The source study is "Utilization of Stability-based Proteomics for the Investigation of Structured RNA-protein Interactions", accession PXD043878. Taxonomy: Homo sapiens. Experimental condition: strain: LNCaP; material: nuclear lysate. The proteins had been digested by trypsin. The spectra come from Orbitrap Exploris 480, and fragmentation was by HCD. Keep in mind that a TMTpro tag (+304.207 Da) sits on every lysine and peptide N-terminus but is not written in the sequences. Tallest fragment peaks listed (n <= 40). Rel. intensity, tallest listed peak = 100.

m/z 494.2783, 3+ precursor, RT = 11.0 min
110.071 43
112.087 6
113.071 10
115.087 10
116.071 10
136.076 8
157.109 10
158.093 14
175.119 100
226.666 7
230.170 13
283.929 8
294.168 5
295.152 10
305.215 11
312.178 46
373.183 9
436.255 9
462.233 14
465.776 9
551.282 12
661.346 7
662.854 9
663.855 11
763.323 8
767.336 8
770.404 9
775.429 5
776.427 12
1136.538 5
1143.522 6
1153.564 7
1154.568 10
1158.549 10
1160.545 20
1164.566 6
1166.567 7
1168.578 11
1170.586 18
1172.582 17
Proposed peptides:
1. MDKGEHR 99%
Formula: C50[13C]14H107N15[15N]4O18S; Matched intensity: 50%; Source protein: RNA-binding protein EWS (EWSR1, Q01844); Location: 642-648; Protein's organism: Homo sapiens; Precursor neutral mass: 1479.813 Da; Residues the ladder does not order: K3-E5
Interpreted peaks:
y1 +R: 175.119
y2 +H: 312.178
y5 2+ +KGE: 465.776
b1 +M: 436.255
b2 +D: 551.282
y1-H2O: 157.109
y1-NH3: 158.093
y2-H2O: 294.168
y2-NH3: 295.152
Imm-H: 110.071
Imm-R-NH3: 112.087
tag ion: 305.215